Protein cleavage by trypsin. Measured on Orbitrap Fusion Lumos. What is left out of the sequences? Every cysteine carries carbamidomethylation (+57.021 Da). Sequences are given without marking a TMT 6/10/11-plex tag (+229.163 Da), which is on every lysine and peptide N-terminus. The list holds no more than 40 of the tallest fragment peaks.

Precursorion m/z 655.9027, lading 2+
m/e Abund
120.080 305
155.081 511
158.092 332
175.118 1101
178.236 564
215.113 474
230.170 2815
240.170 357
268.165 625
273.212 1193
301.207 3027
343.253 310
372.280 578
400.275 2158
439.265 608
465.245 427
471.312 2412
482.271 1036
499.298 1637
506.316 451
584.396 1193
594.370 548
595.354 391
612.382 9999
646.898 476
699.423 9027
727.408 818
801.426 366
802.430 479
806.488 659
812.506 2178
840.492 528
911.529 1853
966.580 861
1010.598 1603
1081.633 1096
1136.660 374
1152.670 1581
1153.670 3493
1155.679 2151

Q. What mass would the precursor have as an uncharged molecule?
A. The m/z less the proton mass (1.00728), all multiplied by 2, is 1309.791 Da.

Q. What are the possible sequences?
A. AVAIDLPGLGR - 99%

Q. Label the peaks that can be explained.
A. 155.081 (internal PG) | 158.092 (y(1)-NH3) | 175.118 (y(1)) | 215.113 (y(2)-NH3) | 230.170 (intact tag) | 268.165 (internal LPG) | 273.212 (a(1)) | 301.207 (b(1)) | 372.280 (a(2)) | 400.275 (b(2)) | 471.312 (b(3)) | 482.271 (y(5)-NH3) | 499.298 (y(5)) | 584.396 (b(4)) | 595.354 (y(6)-NH3) | 612.382 (y(6)) | 646.898 (precursor-H2O(2+)) | 699.423 (b(5)) | 727.408 (y(7)) | 812.506 (b(6)) | 840.492 (y(8)) | 911.529 (y(9)) | 966.580 (b(8)) | 1010.598 (y(10))

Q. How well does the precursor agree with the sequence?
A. m/z calculated: 655.9033. Resulting error: -0.9 ppm.

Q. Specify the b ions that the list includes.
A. b1, b2, b3, b4, b5, b6 and b8.

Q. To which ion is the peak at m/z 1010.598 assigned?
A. m/z 1010.598 represents y(10), namely the last 10 residues (VAIDLPGLGR), charge 1+.

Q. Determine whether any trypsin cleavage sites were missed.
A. No, none.